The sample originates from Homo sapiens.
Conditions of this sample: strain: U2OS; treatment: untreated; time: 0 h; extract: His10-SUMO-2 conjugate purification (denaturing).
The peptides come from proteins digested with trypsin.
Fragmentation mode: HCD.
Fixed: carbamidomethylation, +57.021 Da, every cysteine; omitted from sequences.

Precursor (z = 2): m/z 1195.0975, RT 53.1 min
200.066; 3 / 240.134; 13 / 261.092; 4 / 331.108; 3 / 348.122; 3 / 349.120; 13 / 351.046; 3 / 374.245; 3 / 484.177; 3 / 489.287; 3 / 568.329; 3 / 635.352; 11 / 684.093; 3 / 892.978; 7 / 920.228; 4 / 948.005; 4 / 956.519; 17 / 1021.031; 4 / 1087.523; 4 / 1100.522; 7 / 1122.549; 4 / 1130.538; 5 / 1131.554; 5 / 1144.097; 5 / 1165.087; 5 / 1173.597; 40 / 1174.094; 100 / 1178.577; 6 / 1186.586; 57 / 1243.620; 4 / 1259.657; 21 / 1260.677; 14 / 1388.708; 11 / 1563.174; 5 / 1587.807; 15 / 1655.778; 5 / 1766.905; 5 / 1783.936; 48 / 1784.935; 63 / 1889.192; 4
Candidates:
1. (+43.01)-SSMEKPVAQEPERIEFGGNIK (prob. 90%)
Calculated mass: 2388.1744 Da | Mass error: +2.5 ppm | Intensity explained: 53% | Protein: Remodeling and spacing factor 1 (RSF1, Q96T23) | Position in protein: 338-358 | Species: Homo sapiens
Fragment matches: 374.25 y3; 635.35 y6; 1259.66 y11; 1388.71 y12; 1587.81 y14; 1783.94 y16; 956.52 y17 2+; 1021.03 y18 2+; 349.12 b3; 1766.91 y16-NH3; 948.01 y17-NH3 2+; 200.07 b2-H2O; 331.11 b3-H2O; 1186.59 parent-NH3 2+; 261.09 internal ME; 348.12 internal SME; 1784.94 y16 isotope